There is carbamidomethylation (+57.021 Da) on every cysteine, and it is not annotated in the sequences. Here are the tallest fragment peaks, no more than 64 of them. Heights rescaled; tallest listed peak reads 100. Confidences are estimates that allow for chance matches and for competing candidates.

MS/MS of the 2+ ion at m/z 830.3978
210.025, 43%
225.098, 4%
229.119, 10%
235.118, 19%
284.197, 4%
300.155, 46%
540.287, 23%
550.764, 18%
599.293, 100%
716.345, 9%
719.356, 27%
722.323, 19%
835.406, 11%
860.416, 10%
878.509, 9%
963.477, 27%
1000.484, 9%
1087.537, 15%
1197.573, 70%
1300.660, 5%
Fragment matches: {"y7": 722.323, "y8 +L": 835.406, "y9 +Q": 963.477, "y10^2 +H": 550.764, "y11 +P": 1197.573, "y11^2": 599.293, "y13^2 +AY": 716.345, "b2 +LD": 229.119, "b3 +A": 300.155, "internal-PH": 235.118}
Candidate sequences:
  LDAYPHQLSGGMSQR: secure, 99%
Elemental formula: C70H110N22O23S | Calculated mass: 1658.7835 Da | Precursor error: -1.5 ppm | Explained intensity: 69% | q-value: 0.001 | Organism: Pseudomonas putida | Precursor neutral mass: 1658.781 Da | Order not shown by the fragments: L1-D2, S9-R15

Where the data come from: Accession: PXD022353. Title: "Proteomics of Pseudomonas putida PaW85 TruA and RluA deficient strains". Species sampled: Pseudomonas putida KT2440. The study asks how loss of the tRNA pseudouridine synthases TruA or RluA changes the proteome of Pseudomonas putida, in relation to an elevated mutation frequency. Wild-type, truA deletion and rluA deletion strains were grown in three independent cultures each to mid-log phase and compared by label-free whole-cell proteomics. The sample: strain: PaW85 (KT2440 isogenic); material: whole cells; genotype: truA deletion; medium: M9 glucose + casamino acids; time: mid-log phase. Digested with trypsin. What were the spectra measured on? LTQ Orbitrap XL.